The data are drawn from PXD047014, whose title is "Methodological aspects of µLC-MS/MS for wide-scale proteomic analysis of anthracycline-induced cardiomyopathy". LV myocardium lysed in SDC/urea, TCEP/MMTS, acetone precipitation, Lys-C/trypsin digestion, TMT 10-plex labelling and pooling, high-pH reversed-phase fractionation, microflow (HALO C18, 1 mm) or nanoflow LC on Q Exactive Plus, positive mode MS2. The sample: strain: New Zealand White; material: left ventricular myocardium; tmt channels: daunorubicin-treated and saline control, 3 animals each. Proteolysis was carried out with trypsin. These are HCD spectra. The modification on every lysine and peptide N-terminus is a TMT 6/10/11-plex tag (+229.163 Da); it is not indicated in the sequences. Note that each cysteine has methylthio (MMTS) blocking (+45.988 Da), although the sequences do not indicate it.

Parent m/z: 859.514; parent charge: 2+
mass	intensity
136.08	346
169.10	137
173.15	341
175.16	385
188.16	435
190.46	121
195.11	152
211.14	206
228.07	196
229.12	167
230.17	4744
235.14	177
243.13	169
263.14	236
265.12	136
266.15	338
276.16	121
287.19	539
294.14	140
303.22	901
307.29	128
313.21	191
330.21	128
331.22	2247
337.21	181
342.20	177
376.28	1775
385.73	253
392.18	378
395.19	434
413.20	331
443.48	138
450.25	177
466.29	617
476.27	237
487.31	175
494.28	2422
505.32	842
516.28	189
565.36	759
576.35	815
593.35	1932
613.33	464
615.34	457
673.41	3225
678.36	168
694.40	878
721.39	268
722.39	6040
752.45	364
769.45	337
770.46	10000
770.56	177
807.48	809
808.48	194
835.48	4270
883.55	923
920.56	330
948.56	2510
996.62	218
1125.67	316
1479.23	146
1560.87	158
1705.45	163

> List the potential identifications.
1. TYVELLPPAEK: very strong

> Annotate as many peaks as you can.
770.46 = y5, 722.39 = b4, 230.17 = tag ion, 835.48 = b5, 673.41 = y4, 948.56 = b6, 494.28 = b2, 331.22 = b1, 593.35 = b3, 376.28 = y1, 883.55 = y6, 303.22 = a1, 694.40 = a4, 505.32 = y2, 576.35 = y3, 807.48 = a5, 565.36 = a3, 466.29 = a2, 395.19 = PPAE internal, 392.18 = YVE internal, 752.45 = y5-H2O, 136.08 = Y immonium, 266.15 = PPA internal, 920.56 = a6, 1125.67 = y8, 385.73 = y5²⁺, 476.27 = b2-H2O, 263.14 = YV internal, 996.62 = y7, 211.14 = LP internal, 342.20 = VEL internal, 235.14 = YV-CO internal, 487.31 = y2-H2O, 243.13 = EL internal, 229.12 = VE internal, 195.11 = PP internal, 169.10 = PA internal

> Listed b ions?
b1, b2, b3, b4, b5 and b6.